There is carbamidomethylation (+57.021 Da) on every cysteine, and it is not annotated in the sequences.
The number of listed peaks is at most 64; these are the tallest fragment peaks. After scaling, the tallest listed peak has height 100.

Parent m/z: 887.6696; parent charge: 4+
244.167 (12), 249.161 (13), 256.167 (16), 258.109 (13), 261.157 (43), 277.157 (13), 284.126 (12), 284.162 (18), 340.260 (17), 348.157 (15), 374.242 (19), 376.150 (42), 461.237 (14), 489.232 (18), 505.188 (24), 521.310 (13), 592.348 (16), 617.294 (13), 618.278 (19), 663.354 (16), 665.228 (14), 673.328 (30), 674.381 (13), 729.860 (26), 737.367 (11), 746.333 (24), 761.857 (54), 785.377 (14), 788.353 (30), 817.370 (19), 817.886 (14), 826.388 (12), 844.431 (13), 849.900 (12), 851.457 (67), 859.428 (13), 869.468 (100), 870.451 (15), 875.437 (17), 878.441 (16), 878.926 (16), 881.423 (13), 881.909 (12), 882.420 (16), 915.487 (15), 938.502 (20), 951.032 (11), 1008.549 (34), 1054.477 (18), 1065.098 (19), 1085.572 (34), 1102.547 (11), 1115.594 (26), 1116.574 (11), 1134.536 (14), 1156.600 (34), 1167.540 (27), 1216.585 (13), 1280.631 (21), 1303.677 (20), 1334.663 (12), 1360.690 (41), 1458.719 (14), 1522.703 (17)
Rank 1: LLLYCPDYELPDYLQEPTM(+15.99)M(+15.99)DSHVAFLNK (prob. 90%)
Formula: C160H239N35O50S3
Monoisotopic mass: 3546.6397 Da
Error: +2.7 ppm
Intensity explained: 33%
Backbone bonds with an ion: 11 of 28
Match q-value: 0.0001
Neutral mass: 3546.649 Da
Residues the ladder does not order: Y4-C5, P6-D7, Y8-E9, P11-Q15, P17-V24, N28-K29
What each peak is:
y2 261.157
b3 340.260
y3 374.242
int(PDY) 376.150
y4 521.310
y5 592.348
int(PDYLQ) 617.294
int(PDYEL) 618.278
b5 663.354
y6-NH3 674.381
y13-CH4SO++ 729.860
y13++ 761.857
y14-H2O++ 817.370
y14++ 826.388
b7 875.437
y15-NH3++ 881.909
y19++ 1134.536
b9 1167.540
b10 1280.631
y13-CH4SO 1458.719
y13 1522.703

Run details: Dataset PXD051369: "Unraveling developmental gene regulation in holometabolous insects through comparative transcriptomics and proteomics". Taxonomy: Bombyx mori. Conditions of this sample: material: whole animal; time: pupa, day 3 post-pupation; stage: pupa. The peptides result from digestion with trypsin. Acquired on Orbitrap Exploris 480 with HCD.